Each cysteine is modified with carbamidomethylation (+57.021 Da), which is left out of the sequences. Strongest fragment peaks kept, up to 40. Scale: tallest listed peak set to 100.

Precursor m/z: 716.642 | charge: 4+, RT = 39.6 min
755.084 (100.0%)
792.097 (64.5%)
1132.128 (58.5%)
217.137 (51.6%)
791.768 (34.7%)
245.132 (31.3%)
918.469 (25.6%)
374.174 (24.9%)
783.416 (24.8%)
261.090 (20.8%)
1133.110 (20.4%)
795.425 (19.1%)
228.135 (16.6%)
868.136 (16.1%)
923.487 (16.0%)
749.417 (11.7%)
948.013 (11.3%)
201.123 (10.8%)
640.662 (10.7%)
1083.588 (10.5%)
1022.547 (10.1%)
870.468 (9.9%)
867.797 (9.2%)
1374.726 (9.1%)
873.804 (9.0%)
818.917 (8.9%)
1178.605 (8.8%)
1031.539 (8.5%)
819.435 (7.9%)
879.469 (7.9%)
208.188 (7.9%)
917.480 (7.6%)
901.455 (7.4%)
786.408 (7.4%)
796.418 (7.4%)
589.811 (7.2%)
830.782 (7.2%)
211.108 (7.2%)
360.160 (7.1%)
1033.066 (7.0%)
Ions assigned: 918.469 (y8); 1031.539 (y9); 1178.605 (y10); 589.811 (y10^2); 1374.726 (y12); 879.469 (y15^2); 948.013 (y16^2); 1033.066 (y18^2); 1083.588 (y19^2); 1132.128 (y20^2); 755.084 (y20^3); 830.782 (y22^3); 873.804 (y23^3); 917.480 (y24^3); 245.132 (b2); 374.174 (b3); 901.455 (y8-17); 870.468 (y15-18^2); 217.137 (a2); 228.135 (int(VQ)); 261.090 (int(ME)); 360.160 (int(MEV))
Assignment: IMEVQPTGLHQRVPVFLGSKNEVER
Probability correct: 99%
Mods: none | Matched intensity: 60% | Observed mass: 2862.539 Da | Order not shown by the fragments: V4-Q5, G8-L9, Q11-V13, P14-V15, G18-R25

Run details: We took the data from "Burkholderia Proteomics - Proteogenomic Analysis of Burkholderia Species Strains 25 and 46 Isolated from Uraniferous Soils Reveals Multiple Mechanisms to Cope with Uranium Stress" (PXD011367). Taxon: Burkholderia sp. H5.7(2011). Recorded for this sample: strain: SRS-46; genome: SAMN08567954; material: cells; treatment: uranyl nitrate; dose: 1000 µM uranium; time: 1 day; medium: 4 M medium with 0.04% yeast extract. Digestion protease: trypsin. MS instrument: Q Exactive.